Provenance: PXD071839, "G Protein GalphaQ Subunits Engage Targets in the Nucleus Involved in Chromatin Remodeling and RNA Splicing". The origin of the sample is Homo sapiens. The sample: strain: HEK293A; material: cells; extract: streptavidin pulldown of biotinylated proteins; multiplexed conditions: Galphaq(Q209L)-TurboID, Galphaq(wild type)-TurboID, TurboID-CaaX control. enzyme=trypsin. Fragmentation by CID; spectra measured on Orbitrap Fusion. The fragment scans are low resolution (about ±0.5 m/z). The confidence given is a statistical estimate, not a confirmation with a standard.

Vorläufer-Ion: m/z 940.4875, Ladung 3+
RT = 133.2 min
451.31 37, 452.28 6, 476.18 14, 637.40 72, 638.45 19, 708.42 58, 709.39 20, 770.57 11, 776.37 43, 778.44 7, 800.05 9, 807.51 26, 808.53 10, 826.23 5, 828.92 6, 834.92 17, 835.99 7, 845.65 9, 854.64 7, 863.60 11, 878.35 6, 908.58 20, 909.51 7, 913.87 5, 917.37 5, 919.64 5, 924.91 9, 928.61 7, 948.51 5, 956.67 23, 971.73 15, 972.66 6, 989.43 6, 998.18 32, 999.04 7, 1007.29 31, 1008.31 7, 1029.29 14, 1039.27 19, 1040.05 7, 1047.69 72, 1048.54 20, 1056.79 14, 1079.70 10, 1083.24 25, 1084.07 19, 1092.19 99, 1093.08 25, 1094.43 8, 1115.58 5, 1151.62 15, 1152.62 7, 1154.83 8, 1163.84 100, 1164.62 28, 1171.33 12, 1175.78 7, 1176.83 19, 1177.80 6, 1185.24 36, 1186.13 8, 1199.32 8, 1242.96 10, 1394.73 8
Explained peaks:
451.31,y(1)
637.40,y(2)
708.42,y(3)
807.51,y(4)
908.58,y(5)
1151.62,y(7)
1176.83,y(20)++
778.44,b(13)++
834.92,b(14)++
863.60,b(15)++
956.67,b(16)++
1007.29,b(17)++
1056.79,b(18)++
1092.19,b(19)++
1185.24,b(20)++
854.64,b(15)-H2O++
998.18,b(17)-H2O++
1047.69,b(18)-H2O++
1083.24,b(19)-H2O++
452.28,y(1) M+1
638.45,y(2) M+1
709.39,y(3) M+1
808.53,y(4) M+1
1152.62,y(7) M+1
Call: [TMTpro]-YDSAPATD[Carbamidomethyl]GSGTALGWTVAWK[TMTpro] (prob. 0.55) or [TMTpro]-YD[Carbamidomethyl]SAPATDGSGTALGWTVAWK[TMTpro] (prob. 0.15) or anything else (prob. 0.30)
Measured neutral mass: 2818.441 Da